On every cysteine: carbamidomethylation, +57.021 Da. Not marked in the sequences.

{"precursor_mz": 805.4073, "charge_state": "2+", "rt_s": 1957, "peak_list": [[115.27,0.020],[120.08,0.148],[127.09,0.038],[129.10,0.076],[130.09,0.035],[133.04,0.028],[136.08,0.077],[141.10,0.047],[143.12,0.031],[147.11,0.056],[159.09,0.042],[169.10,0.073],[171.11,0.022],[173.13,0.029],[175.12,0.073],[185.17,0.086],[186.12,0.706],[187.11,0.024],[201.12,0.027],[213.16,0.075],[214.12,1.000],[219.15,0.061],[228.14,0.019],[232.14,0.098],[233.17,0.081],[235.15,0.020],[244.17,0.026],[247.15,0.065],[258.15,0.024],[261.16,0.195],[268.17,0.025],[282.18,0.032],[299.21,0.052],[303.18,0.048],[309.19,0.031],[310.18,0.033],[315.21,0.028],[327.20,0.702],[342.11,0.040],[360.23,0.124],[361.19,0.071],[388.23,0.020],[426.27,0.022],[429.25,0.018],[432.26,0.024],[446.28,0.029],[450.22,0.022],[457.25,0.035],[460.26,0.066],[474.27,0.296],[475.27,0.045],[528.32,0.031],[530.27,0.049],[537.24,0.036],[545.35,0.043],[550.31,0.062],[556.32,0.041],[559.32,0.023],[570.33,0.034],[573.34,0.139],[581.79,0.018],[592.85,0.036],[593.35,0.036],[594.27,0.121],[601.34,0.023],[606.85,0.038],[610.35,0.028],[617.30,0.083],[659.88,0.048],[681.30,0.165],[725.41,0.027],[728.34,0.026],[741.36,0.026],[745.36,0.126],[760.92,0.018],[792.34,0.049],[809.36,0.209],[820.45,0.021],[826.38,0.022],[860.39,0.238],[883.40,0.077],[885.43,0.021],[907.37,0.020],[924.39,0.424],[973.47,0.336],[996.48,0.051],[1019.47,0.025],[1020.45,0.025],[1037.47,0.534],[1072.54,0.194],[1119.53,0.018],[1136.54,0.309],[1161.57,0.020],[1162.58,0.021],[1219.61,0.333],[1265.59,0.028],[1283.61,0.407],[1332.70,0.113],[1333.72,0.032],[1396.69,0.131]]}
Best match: NVIFVIDQSGSM[+15.9949]AGR (high)
Modified residues: oxidation on M12 | Chemical formula: C68H112N20O23S | Theoretical neutral mass: 1608.7930 Da | Precursor error: +4.4 ppm | Explained intensity: 81% | Backbone bonds with an ion: 13 of 14 | Source protein: Inter-alpha-trypsin inhibitor heavy chain 4 (ITIH4, A0A3Q2H3F6) | Position in protein: 350-364 | Taxon: Equus caballus | Precursor neutral mass: 1608.800 Da
What each peak is: imm F at 120.08 | y1+ at 175.12 | VI-CO internal at 185.17 | a2+ at 186.12 | VI internal at 213.16 | b2+ at 214.12 | FV-CO internal at 219.15 | y2+ at 232.14 | IF-CO internal at 233.17 | FV internal at 247.15 | IF internal at 261.16 | a3+ at 299.21 | y3+ at 303.18 | b3-H2O+ at 309.19 | b3-NH3+ at 310.18 | b3+ at 327.20 | VIF internal at 360.23 | a4+ at 446.28 | y4+ at 450.22 | b4-NH3+ at 457.25 | b4+ at 474.27 | y6-CH4SO+ at 530.27 | y5+ at 537.24 | a5+ at 545.35 | b5-NH3+ at 556.32 | b5+ at 573.34 | y6+ at 594.27 | y7-CH4SO+ at 617.30 | y7+ at 681.30 | y8-CH4SO+ at 745.36 | y8-NH3+ at 792.34 | y8+ at 809.36 | y9-CH4SO+ at 860.39 | y9+ at 924.39 | y10-CH4SO+ at 973.47 | y10-H2O+ at 1019.47 | y10-NH3+ at 1020.45 | y10+ at 1037.47 | y11-CH4SO+ at 1072.54 | y11+ at 1136.54 | y12-CH4SO+ at 1219.61 | y12-H2O+ at 1265.59 | y12+ at 1283.61 | y13-CH4SO+ at 1332.70 | y13+ at 1396.69

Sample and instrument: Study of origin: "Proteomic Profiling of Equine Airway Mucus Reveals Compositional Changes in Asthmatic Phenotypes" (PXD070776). Origin (species): Equus caballus. Proteolytic enzyme: trypsin. Acquisition details: instrument Q Exactive HF, fragmentation HCD.